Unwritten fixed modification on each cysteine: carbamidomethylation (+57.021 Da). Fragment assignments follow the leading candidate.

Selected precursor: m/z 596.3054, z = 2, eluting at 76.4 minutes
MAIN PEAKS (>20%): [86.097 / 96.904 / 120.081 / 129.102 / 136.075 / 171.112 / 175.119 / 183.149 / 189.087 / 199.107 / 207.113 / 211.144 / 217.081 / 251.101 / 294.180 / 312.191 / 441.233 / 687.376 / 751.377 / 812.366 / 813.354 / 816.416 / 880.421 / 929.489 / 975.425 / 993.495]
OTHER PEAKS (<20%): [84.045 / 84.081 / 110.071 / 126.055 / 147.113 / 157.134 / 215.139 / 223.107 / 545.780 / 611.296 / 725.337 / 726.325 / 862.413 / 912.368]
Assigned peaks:
ion	m/z
imm. E-H2O	84.05
imm. L/I	86.10
a2	171.11
y1	175.12
b2	199.11
b3-H2O	294.18
b3	312.19
b4	441.23
y9++	545.78
y6-CH4SO	687.38
y6	751.38
y7-CH4SO	816.42
y7-H2O	862.41
y7	880.42
y8	993.50
Peptide: TPLETTNLM[+15.9949]R
Estimated confidence: 99%
Modified residues: oxidation on M9; Molecular formula: C49H86N14O18S; Calculated monoisotopic mass: 1190.5965 Da; Error: -0.2 ppm; Bonds covered: 5 of 9; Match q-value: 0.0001; Measured neutral mass: 1190.596 Da; Order not fixed by the main ion series: T5-M9

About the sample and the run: Experimental condition: organism: cyanobacterial consortium (Candidatus Phormidium alkaliphilum with heterotrophic bacteria); material: cell pellet; treatment: 13C-bicarbonate (2% 13C); setting: stirred photobioreactor, 16:8 h light:dark. Proteins were cut into peptides with trypsin. Acquisition: HCD on Q Exactive.